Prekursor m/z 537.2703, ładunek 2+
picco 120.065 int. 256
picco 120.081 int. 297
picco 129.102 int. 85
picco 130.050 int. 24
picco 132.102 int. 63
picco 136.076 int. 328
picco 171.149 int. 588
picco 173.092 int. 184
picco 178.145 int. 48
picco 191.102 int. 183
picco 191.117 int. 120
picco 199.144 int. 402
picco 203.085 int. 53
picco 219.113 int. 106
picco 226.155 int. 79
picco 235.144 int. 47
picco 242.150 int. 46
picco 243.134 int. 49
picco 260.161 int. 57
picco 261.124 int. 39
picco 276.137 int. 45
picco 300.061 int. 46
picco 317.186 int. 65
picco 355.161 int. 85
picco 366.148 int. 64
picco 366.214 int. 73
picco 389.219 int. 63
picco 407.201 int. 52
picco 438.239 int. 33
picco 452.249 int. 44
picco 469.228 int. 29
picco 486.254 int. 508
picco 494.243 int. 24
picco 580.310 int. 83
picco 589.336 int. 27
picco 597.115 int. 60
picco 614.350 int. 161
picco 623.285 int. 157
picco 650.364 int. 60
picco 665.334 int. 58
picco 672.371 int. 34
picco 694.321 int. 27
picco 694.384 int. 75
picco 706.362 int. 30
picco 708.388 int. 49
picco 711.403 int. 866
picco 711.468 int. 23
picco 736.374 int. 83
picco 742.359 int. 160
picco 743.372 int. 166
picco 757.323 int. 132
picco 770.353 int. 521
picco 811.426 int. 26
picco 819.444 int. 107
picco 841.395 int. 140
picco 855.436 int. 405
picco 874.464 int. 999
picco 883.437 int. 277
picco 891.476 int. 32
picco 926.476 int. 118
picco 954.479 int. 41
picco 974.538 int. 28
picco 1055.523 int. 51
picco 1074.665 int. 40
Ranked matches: {"FAM[Oxidation]KEFIAT": "near certain"}
Mods: oxidation on M3; Formula: C50H76N10O14S; Calculated monoisotopic mass: 1072.5263 Da; Error: -0.3 ppm; Matched intensity: 34%; Backbone bonds with an ion: 7 of 8; Protein: Intraflagellar transport protein 74 homolog (IFT74, Q96LB3); Location: 557-565; Species: Homo sapiens
Explained peaks:
m/z 120.07: y1 +T
m/z 191.10: y2 +A
m/z 708.39: y6
m/z 219.11: b2 +FA
m/z 366.15: b3 +M[Oxidation]
m/z 494.24: b4 +K
m/z 623.29: b5 +E
m/z 770.35: b6 +F
m/z 883.44: b7 +I
m/z 954.48: b8 +A
m/z 173.09: y2-H2O
m/z 819.44: b7-CH4SO
m/z 469.23: b8-NH3 2+
m/z 191.12: a2
m/z 742.36: a6
m/z 855.44: a7
m/z 926.48: a8
m/z 120.08: immonium F

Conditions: Source organism: Homo sapiens. Sample conditions: strain: CD4.221 HLA-C*03:03 transfectant; material: B cell line cells; treatment: HIV-1 NL4-3 infection; extract: HLA class I-bound peptides (W6/32 immunoprecipitation). The peptides were measured without protease digestion. Instrument of acquisition: Orbitrap Fusion Lumos.